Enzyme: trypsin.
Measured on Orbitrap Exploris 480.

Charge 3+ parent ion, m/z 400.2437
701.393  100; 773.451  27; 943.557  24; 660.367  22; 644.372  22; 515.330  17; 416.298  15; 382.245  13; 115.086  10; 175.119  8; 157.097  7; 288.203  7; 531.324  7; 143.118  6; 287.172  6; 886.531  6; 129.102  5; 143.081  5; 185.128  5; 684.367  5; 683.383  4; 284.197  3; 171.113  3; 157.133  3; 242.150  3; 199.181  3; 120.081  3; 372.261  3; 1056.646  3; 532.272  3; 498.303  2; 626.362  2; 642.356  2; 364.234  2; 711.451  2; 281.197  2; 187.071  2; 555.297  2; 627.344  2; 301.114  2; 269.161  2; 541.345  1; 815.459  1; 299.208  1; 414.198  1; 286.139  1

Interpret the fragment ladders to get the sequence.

The precursor m/z of 400.2437 at charge 3+ translates to a neutral mass of 1197.709 Da.

For the y series, read from the C-terminus and start from water plus a proton (19.018):
y? 416.298: +397.280 = unidentified residues
y? 531.324: +115.026 = D
y? 660.367: +129.043 = E
y? 773.451: +113.084 = L/I
y? 886.531: +113.080 = L/I
y? 943.557: +57.026 = G
y? 1056.646: +113.089 = L/I
Gap between the last y ion and the whole peptide (MH+): 142.07 = tentatively A + A

The steps fix (142.07 Da)LGLLED(397.280 Da), where a mass stands for residues that they leave open. Each L may be isoleucine.

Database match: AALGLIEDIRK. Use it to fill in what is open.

AA weighs 142.074, for the gap of 142.07.
IRK weighs 397.280, for the gap of 397.280.
Total: 1197.708 Da calculated, 1197.709 Da from the precursor.

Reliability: firm
Fragment matches:
a2	115.09
y1-H2O	129.10
b2	143.08
internal-ALG	242.15
internal-LGL	284.20
y3	416.30
y4	531.32
y5-H2O	642.36
y5	660.37
y6	773.45
y7	886.53
y8	943.56
y9	1056.65